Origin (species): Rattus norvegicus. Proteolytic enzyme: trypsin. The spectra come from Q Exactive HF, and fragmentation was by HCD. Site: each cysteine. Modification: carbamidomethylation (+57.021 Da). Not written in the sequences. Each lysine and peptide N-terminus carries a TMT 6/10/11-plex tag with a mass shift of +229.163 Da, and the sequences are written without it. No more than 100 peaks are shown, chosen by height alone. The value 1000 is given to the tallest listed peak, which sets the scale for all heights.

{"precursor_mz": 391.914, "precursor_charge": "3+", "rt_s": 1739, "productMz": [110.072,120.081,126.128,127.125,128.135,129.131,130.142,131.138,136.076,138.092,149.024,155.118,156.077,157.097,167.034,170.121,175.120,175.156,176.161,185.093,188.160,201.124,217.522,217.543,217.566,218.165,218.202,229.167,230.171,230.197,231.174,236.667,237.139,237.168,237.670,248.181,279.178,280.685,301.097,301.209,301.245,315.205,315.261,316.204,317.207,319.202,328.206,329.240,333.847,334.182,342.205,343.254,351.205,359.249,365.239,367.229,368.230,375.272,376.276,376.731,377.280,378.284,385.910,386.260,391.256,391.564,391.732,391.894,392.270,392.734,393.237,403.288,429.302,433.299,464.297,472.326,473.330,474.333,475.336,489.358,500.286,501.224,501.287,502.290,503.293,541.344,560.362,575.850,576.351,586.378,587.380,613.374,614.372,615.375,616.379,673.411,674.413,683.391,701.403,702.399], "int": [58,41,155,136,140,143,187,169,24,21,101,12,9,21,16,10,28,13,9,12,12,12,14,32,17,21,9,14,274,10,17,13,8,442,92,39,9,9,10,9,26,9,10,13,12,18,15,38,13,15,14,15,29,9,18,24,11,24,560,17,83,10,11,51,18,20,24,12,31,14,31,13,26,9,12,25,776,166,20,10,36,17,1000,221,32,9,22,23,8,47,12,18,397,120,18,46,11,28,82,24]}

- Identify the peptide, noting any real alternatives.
  VGDLSPK
How sure: 99%
Not ruled out: none

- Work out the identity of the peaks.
  126.128 is reporter, 127.125 is reporter, 128.135 is reporter, 129.131 is reporter, 130.142 is reporter, 131.138 is reporter, 157.097 is SP-CO internal, 185.093 is SP internal, 201.124 is LS internal, 230.171 is tag ion, 231.174 is tag ion+i, 237.168 is y2^2, 237.670 is y2^2+i, 280.685 is y3^2, 301.245 is a1, 329.240 is b1, 359.249 is y1-NH3, 376.276 is y1, 377.280 is y1+i, 378.284 is y1+2i, 385.910 is precursor-H2O^3, 386.260 is b2, 473.330 is y2, 474.333 is y2+i, 475.336 is y2+2i, 501.287 is b3, 502.290 is b3+i, 503.293 is b3+2i, 560.362 is y3, 586.378 is a4, 587.380 is a4+i, 614.372 is b4, 615.375 is b4+i, 616.379 is b4+2i, 673.411 is a5, 674.413 is a5+i, 683.391 is b5-H2O, 701.403 is b5

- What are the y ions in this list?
  y1, y2 and y3.

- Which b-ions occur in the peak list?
  b1, b2, b3, b4 and b5.

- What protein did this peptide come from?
  SEC14-like protein 2 (Sec14l2, Q99MS0), residues 5 to 11 (other genes whose proteins hold it: 2).

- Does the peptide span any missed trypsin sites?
  None.